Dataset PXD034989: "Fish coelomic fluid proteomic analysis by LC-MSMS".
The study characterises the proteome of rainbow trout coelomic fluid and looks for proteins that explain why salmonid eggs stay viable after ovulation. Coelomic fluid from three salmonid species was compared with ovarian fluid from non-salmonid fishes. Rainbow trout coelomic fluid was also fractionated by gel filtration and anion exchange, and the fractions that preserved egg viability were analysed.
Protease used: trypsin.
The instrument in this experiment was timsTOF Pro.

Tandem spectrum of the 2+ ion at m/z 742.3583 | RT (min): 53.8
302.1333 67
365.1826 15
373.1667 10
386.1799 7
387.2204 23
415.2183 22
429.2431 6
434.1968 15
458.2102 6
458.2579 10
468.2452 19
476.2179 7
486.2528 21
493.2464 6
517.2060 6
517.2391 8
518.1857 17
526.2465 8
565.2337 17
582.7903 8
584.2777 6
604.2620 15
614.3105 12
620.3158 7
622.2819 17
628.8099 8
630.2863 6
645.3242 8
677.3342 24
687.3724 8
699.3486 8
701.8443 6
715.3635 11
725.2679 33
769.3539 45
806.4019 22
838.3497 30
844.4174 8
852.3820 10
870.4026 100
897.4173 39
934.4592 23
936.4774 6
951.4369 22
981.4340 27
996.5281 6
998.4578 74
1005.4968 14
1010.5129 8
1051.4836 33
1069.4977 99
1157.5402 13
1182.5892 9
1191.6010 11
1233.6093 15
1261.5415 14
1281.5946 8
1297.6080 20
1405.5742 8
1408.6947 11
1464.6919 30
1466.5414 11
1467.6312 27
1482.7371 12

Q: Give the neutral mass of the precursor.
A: 1482.702 Da [(m/z − 1.00728) × 2].

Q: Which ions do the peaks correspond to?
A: {"b3+": 302.1333, "y3+": 365.1826, "a4+": 387.2204, "b4+": 415.2183, "y4-CH4SO+": 429.2431, "a5+": 458.2579, "b5-H2O+": 468.2452, "y4-NH3+": 476.2179, "b5+": 486.2528, "y4+": 493.2464, "y9-H2O++": 526.2465, "y10-H2O++": 582.7903, "b6+": 614.3105, "y5+": 622.2819, "b7+": 715.3635, "y6+": 769.3539, "y7-CH4SO+": 806.4019, "b8-H2O+": 844.4174, "y7-H2O+": 852.3820, "y7+": 870.4026, "y8-CH4SO+": 934.4592, "y8-NH3+": 981.4340, "y8+": 998.4578, "y9-CH4SO+": 1005.4968, "y9-H2O+": 1051.4836, "y9+": 1069.4977, "y10+": 1182.5892, "y11-CH4SO+": 1233.6093, "y11+": 1297.6080}

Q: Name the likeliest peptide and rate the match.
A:
1. SVDLAQTFEQM[Oxidation]AK: 0.99
Looks chimeric with: QNYQLLC[Carbamidomethyl]MDGSR (2+), giving y4+ 434.1968, y6+ 725.2679, y7+ 838.3497, y8+ 951.4369